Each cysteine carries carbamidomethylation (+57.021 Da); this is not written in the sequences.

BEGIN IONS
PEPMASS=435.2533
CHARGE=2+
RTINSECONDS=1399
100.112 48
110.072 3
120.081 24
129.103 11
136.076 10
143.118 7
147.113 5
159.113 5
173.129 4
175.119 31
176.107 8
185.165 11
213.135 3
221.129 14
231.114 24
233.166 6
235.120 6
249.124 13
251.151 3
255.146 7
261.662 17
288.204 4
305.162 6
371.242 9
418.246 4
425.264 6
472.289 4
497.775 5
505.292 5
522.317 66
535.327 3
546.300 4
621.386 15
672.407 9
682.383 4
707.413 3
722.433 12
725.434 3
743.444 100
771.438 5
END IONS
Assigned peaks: 522.317 is y4, 175.119 is y1, 120.081 is imm(F), 231.114 is b2-H2O, 261.662 is y4^2, 621.386 is y5, 221.129 is a2, 249.124 is b2, 722.433 is y6, 235.120 is int(PH), 425.264 is y3, 505.292 is y4-NH3, 288.204 is y2, 251.151 is int(HL), 110.072 is imm(H)
Best candidate: FTVPHLR
Match probability: 99%
Also possible: n/a
Modifications: none
Formula: C41H64N12O9
Intensity explained: 46%
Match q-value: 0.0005
Source protein: Integrin alpha-5 (ITGA5, P08648)
Location: 749-755
Residues whose order the peaks leave open: none

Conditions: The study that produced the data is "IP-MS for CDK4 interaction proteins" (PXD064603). organism=Homo sapiens. Recorded for this sample: strain: HEK-293T; material: cells; genotype: Flag empty vector; treatment: anti-Flag immunoprecipitation; time: 48 h after transfection; extract: Flag M2-agarose pull-down, SDS-PAGE. Enzymatic digestion was performed using trypsin. Fragmentation was carried out by HCD, with Orbitrap Fusion Lumos as the instrument.